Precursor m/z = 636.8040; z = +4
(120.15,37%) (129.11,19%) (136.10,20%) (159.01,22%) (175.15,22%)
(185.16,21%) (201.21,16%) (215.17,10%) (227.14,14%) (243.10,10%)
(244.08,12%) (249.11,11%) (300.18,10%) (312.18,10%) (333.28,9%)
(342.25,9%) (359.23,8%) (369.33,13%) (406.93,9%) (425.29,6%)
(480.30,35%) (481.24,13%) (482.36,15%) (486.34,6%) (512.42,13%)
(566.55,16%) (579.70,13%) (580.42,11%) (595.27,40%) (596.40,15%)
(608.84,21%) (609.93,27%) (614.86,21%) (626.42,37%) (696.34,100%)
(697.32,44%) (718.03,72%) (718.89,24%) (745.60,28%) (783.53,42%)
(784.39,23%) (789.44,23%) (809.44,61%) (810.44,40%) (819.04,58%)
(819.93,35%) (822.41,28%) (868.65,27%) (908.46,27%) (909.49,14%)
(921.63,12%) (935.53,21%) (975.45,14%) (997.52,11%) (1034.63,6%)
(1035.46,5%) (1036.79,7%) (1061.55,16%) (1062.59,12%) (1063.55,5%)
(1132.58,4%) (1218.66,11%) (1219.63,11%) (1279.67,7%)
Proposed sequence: KMEDEMDRLATNMAVITDFSAR (99%)
Theoretical neutral mass: 2543.1818 Da; Precursor mass error: +2.0 ppm; Intensity explained: 51%; Bonds covered: 10 of 21; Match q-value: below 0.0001; Organism: Homo sapiens; Observed mass: 2543.187 Da; Stretches of unproven order: K1-R8, L9-N12, S20-A21
Fragment annotation:
  120.15 imm. F
  175.15 y1
  243.10 b2-NH3
  333.28 y3
  480.30 y4
  481.24 y4 isotope
  486.34 b4-H2O
  595.27 y5
  596.40 y5 isotope
  696.34 y6
  697.32 y6 isotope
  718.03 b12++
  783.53 b13++
  809.44 y7
  810.44 y7 isotope
  819.04 b14++
  868.65 b15++
  908.46 y8
  909.49 y8 isotope
  975.45 b17++
  1035.46 b8

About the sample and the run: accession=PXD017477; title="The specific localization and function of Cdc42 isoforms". The specimen is from Homo sapiens. Sample conditions: strain: HEK; material: cell lysate; extract: GFP-Trap immunoprecipitation, on-bead trypsin/LysC digest; time: 2 days after transfection. Protein digestion was performed with trypsin. Peptides were fragmented with HCD and the spectra were recorded on Orbitrap Fusion. Fragment masses are of low resolution, good to about 0.5 m/z.